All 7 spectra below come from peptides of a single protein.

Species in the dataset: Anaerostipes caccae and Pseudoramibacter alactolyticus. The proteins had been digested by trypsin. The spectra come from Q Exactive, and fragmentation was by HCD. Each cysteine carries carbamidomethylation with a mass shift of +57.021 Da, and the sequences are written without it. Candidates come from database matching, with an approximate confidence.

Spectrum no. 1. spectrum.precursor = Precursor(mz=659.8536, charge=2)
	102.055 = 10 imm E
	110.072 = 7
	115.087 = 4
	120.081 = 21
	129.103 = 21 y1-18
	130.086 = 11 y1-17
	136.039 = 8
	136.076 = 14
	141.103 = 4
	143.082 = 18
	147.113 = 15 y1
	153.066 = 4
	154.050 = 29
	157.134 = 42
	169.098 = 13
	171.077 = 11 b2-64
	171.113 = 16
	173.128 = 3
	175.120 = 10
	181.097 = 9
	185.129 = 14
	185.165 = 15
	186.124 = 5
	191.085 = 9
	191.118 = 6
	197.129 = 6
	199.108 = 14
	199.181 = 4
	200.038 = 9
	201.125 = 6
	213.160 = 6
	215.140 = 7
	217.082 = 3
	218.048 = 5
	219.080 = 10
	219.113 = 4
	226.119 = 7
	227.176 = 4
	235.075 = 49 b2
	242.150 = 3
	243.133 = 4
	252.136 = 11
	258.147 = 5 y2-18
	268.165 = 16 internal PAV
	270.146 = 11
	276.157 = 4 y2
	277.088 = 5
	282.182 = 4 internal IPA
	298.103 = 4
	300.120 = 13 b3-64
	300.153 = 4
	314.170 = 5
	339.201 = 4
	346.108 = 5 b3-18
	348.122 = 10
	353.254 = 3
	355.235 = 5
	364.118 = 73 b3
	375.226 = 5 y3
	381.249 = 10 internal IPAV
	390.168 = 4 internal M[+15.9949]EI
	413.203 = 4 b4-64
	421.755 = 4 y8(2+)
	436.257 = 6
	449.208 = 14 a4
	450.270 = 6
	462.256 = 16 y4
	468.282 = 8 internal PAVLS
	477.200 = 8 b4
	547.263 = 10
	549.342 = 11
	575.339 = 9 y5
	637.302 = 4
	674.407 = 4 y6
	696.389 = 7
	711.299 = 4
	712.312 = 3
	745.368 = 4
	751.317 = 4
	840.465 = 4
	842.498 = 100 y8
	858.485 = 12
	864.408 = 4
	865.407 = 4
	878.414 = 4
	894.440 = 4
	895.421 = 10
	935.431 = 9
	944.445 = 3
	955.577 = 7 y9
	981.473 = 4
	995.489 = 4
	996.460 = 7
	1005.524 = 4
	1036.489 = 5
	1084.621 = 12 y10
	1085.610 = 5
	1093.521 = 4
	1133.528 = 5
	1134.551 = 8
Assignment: SM[+15.9949]EIPAVLSVEK (prob. 99%)

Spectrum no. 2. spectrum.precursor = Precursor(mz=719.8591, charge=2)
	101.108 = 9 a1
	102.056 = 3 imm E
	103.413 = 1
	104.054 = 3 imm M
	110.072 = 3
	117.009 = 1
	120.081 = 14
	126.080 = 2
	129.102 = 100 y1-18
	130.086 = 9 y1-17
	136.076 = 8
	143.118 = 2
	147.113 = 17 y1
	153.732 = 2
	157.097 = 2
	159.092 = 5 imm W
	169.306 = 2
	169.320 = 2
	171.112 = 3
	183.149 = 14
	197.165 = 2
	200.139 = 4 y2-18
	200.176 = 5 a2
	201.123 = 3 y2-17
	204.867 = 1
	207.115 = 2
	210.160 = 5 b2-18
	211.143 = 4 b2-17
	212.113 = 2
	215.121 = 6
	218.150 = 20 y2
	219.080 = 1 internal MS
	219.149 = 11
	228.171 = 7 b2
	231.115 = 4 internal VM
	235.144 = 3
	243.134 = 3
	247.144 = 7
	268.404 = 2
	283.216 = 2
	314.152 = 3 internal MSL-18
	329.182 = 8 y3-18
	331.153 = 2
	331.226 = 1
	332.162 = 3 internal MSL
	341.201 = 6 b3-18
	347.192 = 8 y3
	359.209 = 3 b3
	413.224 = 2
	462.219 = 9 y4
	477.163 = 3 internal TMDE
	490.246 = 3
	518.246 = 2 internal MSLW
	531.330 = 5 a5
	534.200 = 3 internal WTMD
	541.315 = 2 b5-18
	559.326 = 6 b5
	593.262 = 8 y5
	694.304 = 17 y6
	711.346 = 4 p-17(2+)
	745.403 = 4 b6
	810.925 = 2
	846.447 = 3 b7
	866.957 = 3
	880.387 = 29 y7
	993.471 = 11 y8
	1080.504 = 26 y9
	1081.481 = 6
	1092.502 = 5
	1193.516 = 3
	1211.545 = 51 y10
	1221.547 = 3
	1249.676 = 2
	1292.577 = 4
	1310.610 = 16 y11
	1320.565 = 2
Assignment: KVMSLWTMDEAK (prob. 99%)

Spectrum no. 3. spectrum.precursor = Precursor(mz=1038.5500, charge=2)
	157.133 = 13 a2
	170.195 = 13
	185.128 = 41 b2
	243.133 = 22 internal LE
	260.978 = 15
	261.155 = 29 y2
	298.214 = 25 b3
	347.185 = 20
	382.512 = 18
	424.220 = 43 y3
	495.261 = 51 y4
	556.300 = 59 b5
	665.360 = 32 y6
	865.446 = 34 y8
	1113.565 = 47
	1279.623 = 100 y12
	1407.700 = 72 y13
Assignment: ALLEEIKGELDAEGIAYNK (prob. 99%)

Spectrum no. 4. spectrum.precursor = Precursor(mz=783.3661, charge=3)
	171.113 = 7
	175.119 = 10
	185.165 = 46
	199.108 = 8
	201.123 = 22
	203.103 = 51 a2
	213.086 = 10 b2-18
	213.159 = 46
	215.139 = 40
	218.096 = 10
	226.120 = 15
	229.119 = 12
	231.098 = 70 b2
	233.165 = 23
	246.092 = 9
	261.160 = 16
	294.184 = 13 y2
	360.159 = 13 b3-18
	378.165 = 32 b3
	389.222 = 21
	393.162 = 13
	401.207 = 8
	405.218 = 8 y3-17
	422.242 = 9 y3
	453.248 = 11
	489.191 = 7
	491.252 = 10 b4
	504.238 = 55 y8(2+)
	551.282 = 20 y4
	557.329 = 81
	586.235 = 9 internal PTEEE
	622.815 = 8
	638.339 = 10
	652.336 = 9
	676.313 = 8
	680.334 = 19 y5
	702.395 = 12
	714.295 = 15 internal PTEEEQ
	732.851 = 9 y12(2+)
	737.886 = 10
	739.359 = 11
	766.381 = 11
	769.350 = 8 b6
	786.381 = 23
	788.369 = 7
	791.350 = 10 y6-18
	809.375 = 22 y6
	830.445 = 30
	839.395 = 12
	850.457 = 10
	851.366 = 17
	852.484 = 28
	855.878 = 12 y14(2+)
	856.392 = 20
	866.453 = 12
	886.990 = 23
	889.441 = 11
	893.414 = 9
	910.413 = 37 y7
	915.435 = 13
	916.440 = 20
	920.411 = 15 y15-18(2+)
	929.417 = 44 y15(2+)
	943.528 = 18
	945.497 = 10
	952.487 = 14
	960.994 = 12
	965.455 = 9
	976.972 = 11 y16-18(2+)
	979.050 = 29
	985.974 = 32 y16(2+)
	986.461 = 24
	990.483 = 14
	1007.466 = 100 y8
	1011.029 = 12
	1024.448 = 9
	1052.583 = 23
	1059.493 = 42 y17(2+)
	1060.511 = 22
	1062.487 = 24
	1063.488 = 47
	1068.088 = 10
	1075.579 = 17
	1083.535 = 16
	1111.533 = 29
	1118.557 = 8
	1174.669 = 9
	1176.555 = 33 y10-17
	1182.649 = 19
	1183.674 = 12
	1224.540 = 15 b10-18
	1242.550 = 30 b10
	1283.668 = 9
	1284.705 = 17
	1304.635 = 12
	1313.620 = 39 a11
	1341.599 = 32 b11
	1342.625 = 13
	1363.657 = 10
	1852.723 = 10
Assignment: TEFLFMDRDSVPTEEEQFK (prob. 99%)

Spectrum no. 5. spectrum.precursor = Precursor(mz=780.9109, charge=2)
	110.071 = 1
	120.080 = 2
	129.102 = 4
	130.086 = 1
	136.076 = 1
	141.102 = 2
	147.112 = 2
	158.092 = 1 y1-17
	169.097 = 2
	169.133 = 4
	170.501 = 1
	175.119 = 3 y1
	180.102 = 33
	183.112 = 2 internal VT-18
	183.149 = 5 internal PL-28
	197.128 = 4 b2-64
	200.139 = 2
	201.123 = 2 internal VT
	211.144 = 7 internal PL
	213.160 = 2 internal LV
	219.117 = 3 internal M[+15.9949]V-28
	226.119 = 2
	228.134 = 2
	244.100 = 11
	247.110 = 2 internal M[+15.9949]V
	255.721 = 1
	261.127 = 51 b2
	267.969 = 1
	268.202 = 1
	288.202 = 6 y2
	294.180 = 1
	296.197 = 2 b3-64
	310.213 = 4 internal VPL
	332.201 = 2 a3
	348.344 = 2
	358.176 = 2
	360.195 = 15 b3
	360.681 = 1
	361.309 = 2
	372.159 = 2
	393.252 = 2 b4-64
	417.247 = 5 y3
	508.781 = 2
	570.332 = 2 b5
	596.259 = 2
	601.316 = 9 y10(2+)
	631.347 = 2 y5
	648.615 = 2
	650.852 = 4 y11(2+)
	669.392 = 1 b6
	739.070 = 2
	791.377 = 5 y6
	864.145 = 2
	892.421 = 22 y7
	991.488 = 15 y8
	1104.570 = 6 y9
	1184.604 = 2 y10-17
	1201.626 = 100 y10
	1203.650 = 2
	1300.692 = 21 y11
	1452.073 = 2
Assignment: IM[+15.9949]VPLVTCVDELR (prob. 99%)

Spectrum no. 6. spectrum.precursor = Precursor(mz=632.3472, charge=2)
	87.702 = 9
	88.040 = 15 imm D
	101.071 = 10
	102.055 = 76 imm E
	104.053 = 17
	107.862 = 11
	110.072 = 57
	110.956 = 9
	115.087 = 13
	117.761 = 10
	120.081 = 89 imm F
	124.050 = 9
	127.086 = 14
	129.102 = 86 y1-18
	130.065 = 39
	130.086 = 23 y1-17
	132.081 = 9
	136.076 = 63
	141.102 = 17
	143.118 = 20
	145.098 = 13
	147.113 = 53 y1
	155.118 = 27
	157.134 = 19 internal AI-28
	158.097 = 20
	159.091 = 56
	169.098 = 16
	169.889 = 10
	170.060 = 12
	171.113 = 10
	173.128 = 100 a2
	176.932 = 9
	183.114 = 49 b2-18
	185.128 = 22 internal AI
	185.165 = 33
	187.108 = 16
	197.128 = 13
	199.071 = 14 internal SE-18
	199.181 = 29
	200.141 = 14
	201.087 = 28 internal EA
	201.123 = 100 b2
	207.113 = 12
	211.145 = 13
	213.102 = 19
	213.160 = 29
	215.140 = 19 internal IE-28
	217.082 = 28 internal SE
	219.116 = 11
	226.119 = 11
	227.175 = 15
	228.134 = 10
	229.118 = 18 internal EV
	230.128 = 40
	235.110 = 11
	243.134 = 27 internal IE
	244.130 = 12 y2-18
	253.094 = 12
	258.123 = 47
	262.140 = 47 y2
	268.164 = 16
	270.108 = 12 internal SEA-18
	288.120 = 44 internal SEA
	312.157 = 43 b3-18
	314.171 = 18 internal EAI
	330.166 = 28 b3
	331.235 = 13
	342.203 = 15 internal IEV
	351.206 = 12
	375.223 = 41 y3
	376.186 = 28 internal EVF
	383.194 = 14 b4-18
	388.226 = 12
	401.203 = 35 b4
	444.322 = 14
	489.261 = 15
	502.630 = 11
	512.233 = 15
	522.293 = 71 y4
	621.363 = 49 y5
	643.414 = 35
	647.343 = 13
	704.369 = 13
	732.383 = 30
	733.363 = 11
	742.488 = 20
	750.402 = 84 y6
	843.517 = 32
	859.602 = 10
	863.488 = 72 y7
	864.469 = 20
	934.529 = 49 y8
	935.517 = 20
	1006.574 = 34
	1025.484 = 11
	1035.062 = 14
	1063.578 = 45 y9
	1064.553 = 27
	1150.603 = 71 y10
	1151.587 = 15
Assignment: LSEAIEVFIDK (prob. 99%)

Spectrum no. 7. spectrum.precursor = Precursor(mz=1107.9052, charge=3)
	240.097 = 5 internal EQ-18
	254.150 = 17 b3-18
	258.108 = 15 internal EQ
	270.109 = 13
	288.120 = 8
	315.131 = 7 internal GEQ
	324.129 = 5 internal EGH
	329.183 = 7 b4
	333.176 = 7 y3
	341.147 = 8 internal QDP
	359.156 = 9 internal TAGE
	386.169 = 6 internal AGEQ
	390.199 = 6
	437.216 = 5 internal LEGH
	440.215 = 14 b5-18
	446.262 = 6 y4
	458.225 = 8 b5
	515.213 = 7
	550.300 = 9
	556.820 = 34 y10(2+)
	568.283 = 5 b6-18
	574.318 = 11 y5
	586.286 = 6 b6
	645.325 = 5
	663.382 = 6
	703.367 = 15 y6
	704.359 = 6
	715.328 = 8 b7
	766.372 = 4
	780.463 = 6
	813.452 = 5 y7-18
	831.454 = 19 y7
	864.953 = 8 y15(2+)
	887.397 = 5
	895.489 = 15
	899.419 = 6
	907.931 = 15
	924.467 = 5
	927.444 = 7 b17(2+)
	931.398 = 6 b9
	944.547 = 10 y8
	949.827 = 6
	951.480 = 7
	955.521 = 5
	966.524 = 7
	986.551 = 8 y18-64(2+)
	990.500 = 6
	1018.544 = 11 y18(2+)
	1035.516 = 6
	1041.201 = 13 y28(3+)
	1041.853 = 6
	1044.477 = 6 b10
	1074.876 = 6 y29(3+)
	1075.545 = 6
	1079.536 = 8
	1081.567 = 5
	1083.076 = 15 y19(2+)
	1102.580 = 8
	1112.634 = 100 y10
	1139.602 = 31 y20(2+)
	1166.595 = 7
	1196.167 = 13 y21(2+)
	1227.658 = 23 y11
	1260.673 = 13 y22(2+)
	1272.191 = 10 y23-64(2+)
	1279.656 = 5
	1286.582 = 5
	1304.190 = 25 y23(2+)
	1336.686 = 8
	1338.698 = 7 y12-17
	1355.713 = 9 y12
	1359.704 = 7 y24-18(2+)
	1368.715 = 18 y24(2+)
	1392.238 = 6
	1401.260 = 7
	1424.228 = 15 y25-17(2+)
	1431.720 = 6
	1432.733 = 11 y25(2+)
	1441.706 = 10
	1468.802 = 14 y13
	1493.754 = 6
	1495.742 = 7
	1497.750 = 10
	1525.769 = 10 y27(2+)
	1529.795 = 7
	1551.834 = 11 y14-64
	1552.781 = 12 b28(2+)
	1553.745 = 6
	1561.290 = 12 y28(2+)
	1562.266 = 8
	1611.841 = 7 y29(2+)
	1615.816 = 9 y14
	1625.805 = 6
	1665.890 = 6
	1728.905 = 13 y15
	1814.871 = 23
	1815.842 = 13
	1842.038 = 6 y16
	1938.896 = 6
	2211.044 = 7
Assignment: VTAGEQESEILEGHILM[+15.9949]IQDPAIKEQIDAK (prob. 99%)

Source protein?
Phosphoenolpyruvate-protein phosphotransferase (ptsP, B0MJA7, Anaerostipes caccae).

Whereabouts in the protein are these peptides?
LSEAIEVFIDK (41-51), VTAGEQESEILEGHILMIQDPAIKEQIDAK (61-90), SMEIPAVLSVEK (194-205), TEFLFMDRDSVPTEEEQFK (295-313), IMVPLVTCVDELR (386-398), ALLEEIKGELDAEGIAYNK (402-420), KVMSLWTMDEAK (533-544).

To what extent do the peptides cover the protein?
Of 569 residues, they cover 116 (20%).